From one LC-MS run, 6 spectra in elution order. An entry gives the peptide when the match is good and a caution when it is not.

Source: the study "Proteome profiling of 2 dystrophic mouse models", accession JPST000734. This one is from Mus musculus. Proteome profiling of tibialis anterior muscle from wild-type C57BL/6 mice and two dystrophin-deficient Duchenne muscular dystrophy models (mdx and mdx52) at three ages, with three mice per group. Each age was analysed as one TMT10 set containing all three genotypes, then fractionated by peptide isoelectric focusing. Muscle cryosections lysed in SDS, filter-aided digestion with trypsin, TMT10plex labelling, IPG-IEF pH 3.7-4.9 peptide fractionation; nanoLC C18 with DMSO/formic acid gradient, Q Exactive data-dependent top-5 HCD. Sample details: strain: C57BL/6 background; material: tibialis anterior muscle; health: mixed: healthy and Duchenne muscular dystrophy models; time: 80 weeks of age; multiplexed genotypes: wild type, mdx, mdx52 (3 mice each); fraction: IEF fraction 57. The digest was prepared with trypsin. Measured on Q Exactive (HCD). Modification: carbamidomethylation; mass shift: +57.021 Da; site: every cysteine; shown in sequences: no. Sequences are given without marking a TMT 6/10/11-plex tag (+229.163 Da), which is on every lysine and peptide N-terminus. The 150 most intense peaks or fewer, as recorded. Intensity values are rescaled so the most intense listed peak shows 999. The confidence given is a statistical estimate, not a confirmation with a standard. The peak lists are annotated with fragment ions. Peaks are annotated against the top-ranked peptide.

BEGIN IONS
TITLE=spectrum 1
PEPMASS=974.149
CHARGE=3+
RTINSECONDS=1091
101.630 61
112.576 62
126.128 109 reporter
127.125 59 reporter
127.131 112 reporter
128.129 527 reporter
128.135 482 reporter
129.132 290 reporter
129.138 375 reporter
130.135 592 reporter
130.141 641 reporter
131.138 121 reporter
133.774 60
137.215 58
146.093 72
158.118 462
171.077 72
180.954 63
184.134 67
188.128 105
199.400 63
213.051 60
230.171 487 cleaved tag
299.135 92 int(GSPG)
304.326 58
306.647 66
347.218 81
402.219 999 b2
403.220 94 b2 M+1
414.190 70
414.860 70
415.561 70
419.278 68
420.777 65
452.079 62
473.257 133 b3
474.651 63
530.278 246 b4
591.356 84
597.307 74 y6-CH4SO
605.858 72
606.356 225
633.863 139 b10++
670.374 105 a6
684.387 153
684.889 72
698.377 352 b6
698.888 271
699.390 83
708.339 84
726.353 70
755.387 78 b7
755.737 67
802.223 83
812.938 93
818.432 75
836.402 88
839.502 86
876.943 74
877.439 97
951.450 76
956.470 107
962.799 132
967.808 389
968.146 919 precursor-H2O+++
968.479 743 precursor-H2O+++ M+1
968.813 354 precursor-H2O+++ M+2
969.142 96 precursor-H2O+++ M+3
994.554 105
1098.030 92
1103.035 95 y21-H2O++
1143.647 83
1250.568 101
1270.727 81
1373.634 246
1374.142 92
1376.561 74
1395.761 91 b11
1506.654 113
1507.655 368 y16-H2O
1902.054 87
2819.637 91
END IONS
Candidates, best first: {"GDAGPAGPKGEPGSPGEN[+0.9840]GAPGQM[+15.9949]GPR": 0.40, "GDAGPAGPKGEP[+15.9949]GSPGENGAPGQMGPR picked at isotope +1": 0.05}

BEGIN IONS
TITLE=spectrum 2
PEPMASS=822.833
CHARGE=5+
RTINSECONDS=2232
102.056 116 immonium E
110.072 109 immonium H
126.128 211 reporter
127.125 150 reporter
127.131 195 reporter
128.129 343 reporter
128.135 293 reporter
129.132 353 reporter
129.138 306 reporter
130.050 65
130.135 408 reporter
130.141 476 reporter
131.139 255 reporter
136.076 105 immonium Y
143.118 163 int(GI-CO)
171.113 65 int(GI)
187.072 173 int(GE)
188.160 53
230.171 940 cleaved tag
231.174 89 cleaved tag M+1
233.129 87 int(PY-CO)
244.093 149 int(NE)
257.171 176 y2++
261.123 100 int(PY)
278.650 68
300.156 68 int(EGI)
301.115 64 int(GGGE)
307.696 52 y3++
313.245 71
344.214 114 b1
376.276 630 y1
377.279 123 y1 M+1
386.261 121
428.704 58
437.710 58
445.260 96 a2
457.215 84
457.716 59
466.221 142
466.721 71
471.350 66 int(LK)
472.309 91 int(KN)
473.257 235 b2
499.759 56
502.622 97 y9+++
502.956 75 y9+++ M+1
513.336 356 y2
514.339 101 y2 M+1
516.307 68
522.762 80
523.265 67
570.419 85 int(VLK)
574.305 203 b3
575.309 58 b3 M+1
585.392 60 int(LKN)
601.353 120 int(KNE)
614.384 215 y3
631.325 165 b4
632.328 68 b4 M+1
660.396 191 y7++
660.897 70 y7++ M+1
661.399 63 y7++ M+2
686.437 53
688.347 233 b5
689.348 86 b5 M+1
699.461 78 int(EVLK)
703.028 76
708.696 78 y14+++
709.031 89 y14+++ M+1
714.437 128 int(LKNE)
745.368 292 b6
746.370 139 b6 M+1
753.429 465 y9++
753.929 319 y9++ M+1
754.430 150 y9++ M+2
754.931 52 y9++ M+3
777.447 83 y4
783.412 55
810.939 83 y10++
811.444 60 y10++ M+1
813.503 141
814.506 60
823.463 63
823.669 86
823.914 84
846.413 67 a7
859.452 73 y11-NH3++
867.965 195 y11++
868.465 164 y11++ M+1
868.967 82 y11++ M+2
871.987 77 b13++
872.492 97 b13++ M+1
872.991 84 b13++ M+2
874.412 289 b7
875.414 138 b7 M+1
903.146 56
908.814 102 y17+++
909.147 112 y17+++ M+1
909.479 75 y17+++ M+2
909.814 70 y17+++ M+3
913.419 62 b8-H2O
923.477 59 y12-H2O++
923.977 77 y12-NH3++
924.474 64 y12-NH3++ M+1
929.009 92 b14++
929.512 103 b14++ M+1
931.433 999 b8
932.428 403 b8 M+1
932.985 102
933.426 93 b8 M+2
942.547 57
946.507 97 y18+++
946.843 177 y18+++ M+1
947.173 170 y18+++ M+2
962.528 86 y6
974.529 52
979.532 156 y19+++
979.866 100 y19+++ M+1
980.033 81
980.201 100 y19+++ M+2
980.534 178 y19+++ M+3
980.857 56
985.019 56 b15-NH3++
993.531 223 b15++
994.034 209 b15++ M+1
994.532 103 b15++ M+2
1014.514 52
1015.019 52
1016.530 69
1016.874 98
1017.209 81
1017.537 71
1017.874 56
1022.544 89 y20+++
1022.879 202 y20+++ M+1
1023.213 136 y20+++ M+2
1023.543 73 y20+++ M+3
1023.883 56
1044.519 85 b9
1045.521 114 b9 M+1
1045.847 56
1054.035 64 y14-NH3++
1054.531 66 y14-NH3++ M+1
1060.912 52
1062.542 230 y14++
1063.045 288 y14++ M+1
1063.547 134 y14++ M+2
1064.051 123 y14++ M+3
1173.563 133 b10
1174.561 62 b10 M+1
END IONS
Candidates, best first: {"NETGGGEGIEVLKNEPYENDGEKGQYTHK picked at isotope +1": 0.99}
Elemental formula: C167[13C]16H286N42[15N]4O60 | Backbone bonds with an ion: 24 of 28 | Protein: Phosphatidylinositol transfer protein beta isoform (Pitpnb, P53811) | Residues: 32-60

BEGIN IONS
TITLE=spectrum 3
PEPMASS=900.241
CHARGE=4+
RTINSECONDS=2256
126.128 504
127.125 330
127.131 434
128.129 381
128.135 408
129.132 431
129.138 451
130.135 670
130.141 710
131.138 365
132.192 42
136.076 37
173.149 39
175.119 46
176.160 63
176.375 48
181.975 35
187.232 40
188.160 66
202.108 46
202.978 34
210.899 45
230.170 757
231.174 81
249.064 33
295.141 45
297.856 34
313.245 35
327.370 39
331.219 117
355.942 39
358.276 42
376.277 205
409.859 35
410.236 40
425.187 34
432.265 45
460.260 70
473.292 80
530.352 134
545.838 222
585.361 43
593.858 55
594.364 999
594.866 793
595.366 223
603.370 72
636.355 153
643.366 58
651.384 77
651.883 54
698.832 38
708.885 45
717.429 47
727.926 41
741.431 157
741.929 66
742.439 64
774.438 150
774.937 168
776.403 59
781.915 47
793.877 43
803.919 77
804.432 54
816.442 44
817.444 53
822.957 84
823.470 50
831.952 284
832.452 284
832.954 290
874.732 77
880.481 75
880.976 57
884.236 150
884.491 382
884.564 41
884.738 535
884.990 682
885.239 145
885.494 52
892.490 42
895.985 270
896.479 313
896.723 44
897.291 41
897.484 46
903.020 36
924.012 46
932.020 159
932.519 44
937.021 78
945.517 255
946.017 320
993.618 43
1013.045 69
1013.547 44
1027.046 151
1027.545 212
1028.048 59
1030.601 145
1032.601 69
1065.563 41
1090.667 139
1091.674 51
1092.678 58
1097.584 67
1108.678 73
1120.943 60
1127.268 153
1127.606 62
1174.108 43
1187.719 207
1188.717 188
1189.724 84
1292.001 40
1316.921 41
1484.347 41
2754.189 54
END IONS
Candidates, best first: unknown

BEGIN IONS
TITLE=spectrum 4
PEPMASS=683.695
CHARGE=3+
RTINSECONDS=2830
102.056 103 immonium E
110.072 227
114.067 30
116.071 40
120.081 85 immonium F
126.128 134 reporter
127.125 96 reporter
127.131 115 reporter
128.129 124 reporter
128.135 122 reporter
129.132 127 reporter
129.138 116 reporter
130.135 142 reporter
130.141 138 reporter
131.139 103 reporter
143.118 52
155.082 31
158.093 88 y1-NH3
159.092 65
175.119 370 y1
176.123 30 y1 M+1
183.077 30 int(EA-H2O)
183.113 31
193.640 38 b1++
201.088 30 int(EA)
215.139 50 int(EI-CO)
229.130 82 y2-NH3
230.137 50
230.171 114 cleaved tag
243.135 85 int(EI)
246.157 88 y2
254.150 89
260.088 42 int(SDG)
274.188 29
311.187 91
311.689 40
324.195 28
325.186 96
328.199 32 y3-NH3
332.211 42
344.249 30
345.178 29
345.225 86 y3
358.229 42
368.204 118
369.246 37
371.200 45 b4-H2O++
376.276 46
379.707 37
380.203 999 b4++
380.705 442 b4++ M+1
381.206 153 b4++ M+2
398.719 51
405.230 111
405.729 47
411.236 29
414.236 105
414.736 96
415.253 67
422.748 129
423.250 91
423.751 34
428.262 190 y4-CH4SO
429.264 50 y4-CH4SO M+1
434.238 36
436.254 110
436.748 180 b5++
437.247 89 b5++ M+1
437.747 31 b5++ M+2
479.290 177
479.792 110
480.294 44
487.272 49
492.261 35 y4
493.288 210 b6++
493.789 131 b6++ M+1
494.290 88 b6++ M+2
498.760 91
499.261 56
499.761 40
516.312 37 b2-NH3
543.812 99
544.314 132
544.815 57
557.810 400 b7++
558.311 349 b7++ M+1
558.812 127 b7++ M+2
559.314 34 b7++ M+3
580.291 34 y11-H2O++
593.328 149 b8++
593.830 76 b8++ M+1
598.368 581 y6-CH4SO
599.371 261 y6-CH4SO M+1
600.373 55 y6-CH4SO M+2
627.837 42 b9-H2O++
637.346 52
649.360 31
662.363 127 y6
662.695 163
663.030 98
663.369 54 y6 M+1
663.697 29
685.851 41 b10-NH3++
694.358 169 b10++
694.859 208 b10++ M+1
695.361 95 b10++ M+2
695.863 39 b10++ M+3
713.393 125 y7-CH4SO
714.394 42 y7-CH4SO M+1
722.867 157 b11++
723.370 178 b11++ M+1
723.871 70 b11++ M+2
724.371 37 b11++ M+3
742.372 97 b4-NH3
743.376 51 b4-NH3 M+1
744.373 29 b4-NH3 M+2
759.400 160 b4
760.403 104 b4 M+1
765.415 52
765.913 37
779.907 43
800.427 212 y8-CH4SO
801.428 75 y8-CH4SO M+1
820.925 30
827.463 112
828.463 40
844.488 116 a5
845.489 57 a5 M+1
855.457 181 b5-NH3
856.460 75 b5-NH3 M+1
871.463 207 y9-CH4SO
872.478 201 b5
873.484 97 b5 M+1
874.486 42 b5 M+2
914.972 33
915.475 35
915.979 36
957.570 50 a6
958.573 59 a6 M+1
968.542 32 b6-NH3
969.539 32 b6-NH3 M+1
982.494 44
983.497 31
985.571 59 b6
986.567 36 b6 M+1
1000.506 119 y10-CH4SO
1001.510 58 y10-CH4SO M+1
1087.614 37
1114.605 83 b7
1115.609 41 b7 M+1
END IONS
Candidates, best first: {"RFD[-18.0106]EILEASDGIM[+15.9949]VAR": 0.75, "RFDE[-18.0106]ILEASDGIM[+15.9949]VAR": 0.10}
Too few site-determining ions to place the modification firmly.
Protein: Pyruvate kinase PKM (Pkm, P52480) | Residues: 279-294

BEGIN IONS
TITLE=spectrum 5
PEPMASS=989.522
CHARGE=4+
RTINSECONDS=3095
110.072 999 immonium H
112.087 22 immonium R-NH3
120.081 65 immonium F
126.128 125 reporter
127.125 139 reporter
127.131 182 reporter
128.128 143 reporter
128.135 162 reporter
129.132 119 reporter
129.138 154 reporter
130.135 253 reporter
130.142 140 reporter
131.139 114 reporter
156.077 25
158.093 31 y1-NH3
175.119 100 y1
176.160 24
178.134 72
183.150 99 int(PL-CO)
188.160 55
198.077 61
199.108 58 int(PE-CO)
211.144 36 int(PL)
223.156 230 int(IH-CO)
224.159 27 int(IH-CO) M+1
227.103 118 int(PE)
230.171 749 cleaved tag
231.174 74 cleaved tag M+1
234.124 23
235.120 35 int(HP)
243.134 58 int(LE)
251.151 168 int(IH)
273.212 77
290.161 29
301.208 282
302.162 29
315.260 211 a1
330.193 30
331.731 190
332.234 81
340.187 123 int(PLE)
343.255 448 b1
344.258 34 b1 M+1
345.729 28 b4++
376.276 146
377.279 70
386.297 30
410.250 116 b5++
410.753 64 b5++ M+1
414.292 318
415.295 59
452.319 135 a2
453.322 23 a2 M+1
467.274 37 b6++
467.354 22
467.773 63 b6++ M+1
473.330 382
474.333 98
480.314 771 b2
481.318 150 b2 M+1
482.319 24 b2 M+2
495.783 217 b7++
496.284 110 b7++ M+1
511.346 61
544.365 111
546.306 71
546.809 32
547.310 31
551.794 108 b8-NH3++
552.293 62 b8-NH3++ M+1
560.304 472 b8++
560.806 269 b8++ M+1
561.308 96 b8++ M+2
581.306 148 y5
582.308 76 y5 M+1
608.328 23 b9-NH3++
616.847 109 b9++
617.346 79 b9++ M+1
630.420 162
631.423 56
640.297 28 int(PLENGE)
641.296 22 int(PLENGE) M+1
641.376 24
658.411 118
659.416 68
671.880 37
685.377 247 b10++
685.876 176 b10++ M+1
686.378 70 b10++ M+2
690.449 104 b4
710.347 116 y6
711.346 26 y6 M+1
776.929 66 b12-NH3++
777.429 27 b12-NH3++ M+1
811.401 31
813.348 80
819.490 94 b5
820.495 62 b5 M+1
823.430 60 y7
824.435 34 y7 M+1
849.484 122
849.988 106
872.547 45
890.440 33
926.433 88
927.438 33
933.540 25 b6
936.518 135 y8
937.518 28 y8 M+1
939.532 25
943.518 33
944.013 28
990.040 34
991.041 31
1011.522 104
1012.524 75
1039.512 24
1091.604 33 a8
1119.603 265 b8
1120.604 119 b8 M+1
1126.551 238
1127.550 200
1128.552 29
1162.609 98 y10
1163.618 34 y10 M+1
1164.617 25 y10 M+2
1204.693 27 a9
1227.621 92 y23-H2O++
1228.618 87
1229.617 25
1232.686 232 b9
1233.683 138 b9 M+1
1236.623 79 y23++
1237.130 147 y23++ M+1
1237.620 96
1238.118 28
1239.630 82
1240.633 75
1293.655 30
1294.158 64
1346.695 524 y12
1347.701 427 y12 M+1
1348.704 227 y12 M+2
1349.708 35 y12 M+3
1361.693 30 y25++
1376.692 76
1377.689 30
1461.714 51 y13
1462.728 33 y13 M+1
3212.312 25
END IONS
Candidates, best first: {"IHPLENGEIHISLINGRPSADDPSPELLEFTSAR picked at isotope +1": 0.95}
Elemental formula: C171[13C]4H278N47[15N]O56 | Backbone bonds with an ion: 18 of 33 | Protein: Laminin subunit alpha-2 (Lama2, Q60675) | Residues: 202-235

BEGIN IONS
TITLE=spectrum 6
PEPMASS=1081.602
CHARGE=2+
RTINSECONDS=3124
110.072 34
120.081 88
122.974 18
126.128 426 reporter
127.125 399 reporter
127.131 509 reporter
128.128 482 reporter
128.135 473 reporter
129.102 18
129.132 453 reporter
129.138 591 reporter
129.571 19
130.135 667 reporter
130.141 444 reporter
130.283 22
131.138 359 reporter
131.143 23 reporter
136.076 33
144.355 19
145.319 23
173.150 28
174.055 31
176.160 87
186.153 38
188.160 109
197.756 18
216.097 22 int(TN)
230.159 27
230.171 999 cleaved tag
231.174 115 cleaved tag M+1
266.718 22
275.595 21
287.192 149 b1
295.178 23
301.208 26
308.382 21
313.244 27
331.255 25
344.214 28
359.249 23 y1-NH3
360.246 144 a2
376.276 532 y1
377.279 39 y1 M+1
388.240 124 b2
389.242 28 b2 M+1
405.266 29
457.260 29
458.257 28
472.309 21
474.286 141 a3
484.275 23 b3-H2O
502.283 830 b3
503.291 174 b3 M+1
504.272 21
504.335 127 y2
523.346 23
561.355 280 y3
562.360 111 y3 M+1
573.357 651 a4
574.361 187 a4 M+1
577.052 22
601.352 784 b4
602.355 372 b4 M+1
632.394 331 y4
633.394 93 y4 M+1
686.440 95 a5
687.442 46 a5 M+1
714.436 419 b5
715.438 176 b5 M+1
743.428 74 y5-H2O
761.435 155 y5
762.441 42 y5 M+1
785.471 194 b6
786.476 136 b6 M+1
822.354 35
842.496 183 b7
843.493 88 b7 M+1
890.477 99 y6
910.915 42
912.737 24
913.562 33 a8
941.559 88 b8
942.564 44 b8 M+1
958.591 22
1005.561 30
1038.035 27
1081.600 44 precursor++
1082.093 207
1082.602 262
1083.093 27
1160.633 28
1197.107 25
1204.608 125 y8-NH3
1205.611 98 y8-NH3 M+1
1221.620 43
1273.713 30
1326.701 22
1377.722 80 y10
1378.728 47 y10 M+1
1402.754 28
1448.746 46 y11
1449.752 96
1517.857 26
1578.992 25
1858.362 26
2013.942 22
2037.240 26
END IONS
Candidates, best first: {"GTNVIAGVW[+31.9898]LEEAGQK": 0.90}
Elemental formula: C90[13C]8H158N22[15N]2O30 | Backbone bonds with an ion: 14 of 15 | Protein: Plectin (Plec, Q9QXS1) | Residues: 3166-3181